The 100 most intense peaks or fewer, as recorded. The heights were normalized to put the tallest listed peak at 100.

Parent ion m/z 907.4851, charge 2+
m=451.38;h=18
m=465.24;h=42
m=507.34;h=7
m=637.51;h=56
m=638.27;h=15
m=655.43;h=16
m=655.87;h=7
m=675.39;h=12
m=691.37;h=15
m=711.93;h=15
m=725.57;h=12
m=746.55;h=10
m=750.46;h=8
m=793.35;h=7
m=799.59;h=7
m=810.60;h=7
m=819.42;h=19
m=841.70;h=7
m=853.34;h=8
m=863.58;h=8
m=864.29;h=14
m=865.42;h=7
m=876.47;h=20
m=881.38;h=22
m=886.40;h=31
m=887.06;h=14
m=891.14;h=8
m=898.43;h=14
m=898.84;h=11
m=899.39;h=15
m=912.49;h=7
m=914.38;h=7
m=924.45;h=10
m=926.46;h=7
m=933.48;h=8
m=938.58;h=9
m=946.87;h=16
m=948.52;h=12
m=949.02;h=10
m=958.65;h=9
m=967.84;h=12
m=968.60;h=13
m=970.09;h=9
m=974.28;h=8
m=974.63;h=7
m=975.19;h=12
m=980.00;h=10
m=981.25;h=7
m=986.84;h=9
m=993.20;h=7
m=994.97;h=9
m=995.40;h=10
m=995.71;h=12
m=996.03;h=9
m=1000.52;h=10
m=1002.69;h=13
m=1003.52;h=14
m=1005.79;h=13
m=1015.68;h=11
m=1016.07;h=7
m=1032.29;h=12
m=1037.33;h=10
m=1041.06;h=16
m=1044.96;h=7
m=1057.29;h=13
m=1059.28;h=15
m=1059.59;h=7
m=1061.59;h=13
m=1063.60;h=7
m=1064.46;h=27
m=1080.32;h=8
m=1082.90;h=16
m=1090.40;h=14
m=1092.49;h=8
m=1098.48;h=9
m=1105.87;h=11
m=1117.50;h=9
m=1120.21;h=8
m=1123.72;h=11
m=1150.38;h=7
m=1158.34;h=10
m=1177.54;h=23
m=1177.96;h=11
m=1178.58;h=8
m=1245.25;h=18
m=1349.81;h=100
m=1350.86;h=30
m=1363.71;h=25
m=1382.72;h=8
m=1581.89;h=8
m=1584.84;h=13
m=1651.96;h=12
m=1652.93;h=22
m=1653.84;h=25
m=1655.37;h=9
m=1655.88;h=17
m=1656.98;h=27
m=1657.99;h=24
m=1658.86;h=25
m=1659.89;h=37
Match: [TMTpro]-C[Carbamidomethyl]PEQGGMIWK[TMTpro] (0.99)
Elemental formula: C68[13C]14H130N16[15N]4O21S2
Monoisotopic mass: 1812.9512 Da
Precursor error: +2.5 ppm
Backbone bonds with an ion: 8 of 9
Protein: C1GALT1-specific chaperone 1 (C1GALT1C1, F6TJI6)
Protein's organism: Macaca mulatta
Precursor neutral mass: 1812.956 Da
Fragment matches:
y1 451.38
y2 637.51
y3 750.46
y5 938.58
y6 995.71
y7 1123.72
y9 1349.81
y9^2 675.39
b1 465.24
b3 691.37
b4 819.42
b5 876.47
b6 933.48
b7 1064.46
b8 1177.54
b9 1363.71
y4-H2O 863.58
parent-H2O^2 898.43
y9 M+1 1350.86

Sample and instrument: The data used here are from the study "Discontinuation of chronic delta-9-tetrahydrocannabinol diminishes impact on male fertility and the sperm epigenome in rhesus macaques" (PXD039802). Organism of origin: Macaca mulatta. Sample conditions: run type: fraction series; material: seminal fluid; mixed conditions: pre-THC, moderate THC, heavy THC and post-discontinuation samples plus pooled reference. For digestion, trypsin was used. Acquisition instrument: Orbitrap Fusion. Fragment masses are of low resolution, good to about 0.5 m/z.